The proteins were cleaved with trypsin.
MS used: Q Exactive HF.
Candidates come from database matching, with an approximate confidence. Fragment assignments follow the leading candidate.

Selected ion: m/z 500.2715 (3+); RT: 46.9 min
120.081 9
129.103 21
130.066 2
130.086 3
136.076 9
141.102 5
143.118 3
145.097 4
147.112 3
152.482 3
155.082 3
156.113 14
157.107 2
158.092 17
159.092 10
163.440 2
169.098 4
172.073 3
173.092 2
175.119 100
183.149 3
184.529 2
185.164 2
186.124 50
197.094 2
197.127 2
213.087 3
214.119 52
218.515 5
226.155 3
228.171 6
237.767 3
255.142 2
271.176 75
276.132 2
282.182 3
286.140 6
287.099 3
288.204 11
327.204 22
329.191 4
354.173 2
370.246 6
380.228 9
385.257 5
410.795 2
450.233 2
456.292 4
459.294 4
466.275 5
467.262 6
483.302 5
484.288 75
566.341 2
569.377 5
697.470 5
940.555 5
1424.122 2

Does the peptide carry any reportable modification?
No modifications to list.

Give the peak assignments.
175.12 = y1 +R; 288.20 = y2 +I; 385.26 = y3 +P; 456.29 = y4 +A; 569.38 = y5 +L; 697.47 = y6 +K; 940.56 = y8 +QD; 173.09 = b2 +AT; 157.11 = y1-H2O; 158.09 = y1-NH3; 271.18 = y2-NH3; 155.08 = b2-H2O; 145.10 = a2; 282.18 = int LAP; 159.09 = imm(W)

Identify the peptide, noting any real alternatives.
ATEAWQDKLAPIR
Reliability: 99%

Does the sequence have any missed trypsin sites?
1, located after K8.

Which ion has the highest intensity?
For m/z 175.119, the assignment is y1: the last residue (R), charge 1+.

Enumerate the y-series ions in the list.
y1, y2, y3, y4, y5, y6 and y8.

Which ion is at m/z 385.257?
m/z 385.257 is assigned as y3, that is, the last 3 residues (PIR), charge 1+.